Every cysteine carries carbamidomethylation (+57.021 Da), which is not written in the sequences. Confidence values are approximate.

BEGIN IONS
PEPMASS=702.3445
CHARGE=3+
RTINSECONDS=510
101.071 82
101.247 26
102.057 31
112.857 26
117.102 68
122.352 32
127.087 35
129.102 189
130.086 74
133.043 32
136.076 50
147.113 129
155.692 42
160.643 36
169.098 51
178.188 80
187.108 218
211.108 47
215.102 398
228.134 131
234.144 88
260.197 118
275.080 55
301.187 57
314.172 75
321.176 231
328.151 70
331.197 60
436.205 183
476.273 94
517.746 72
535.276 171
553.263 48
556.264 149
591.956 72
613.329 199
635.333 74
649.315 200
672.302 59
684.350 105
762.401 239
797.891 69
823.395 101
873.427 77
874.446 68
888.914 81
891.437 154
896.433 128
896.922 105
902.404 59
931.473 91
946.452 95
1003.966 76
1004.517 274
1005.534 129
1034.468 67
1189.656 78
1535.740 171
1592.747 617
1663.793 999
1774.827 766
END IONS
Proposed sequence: VDVQAGGCEGKLELNVDSSK [99%]
Modified residues: only the fixed ones; Chemical formula: C86H145N25O34S; Calculated mass: 2104.0106 Da; Precursor mass error: +0.5 ppm; Bond coverage: 15 of 19; Residues whose order the peaks leave open: V1-D2, G7-E9, G10-K11
Fragment ions: y1 = 147.11 | y2 = 234.14 | y3 = 321.18 | y4 = 436.21 | y5 = 535.28 | y6 = 649.32 | y7 = 762.40 | y8 = 891.44 | y9 = 1004.52 | y11 = 1189.66 | y14 = 1535.74 | y15 = 1592.75 | y16 = 1663.79 | y17(2+) = 896.43 | b2 = 215.10 | b3 = 314.17 | y1-H2O = 129.10 | y1-NH3 = 130.09 | y8-H2O = 873.43 | y16-H2O(2+) = 823.40 | y17-NH3 = 1774.83 | b6-NH3 = 553.26 | a2 = 187.11 | internal-VQ = 228.13 | internal-GGC = 275.08 | imm Q = 101.07 | imm C(cam) = 133.04

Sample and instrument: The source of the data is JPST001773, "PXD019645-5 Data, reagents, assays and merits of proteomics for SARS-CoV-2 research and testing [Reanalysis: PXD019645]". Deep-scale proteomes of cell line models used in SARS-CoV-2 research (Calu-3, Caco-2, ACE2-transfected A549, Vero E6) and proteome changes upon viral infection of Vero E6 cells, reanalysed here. The protease here was trypsin. Instrument | Orbitrap Fusion Lumos.